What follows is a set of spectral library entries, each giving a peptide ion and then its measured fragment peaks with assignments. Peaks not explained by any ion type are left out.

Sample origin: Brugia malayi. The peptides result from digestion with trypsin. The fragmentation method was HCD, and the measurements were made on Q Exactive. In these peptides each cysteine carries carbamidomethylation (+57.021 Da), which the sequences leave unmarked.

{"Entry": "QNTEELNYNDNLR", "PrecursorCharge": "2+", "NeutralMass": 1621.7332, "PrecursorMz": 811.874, "ions": [[101.071, 206, "a(1)"], [102.055, 202, "Imm-E"], [136.075, 320, "Imm-Y"], [158.092, 328, "y(1)-NH3"], [175.118, 913, "y(1)"], [225.097, 448, "b(2)-H2O"], [226.081, 460, "b(2)-NH3"], [243.108, 282, "b(2)"], [288.202, 178, "y(2)"], [326.146, 120, "b(3)-H2O"], [327.129, 424, "b(3)-NH3"], [342.129, 108, "internal TEE-H2O"], [360.139, 142, "internal TEE"], [402.245, 638, "y(3)"], [456.170, 164, "b(4)-NH3"], [517.272, 151, "y(4)"], [584.229, 145, "b(5)-H2O"], [585.212, 202, "b(5)-NH3"], [631.313, 421, "y(5)"], [794.374, 684, "y(6)"], [802.865, 1000, "parent-H2O++"], [891.391, 200, "y(7)-NH3"], [908.419, 945, "y(7)"], [1021.504, 617, "y(8)"], [1150.545, 380, "y(9)"], [1279.587, 217, "y(10)"], [1380.638, 256, "y(11)"]]}
Reliability: almost certain

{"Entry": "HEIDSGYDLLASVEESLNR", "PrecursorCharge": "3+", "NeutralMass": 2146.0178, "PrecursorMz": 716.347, "ions": [[136.075, 314, "Imm-Y"], [175.118, 246, "y(1)"], [267.107, 315, "b(2)"], [316.147, 161, "internal IDS"], [489.276, 478, "y(4)"], [618.315, 605, "y(5)"], [747.358, 857, "y(6)"], [846.424, 219, "y(7)"], [917.358, 1000, "b(8)"], [933.454, 564, "y(8)"], [986.484, 185, "y(9)-H2O"], [1004.491, 324, "y(9)"], [1030.442, 731, "b(9)"], [1214.576, 179, "b(11)"]]}
Reliability: almost certain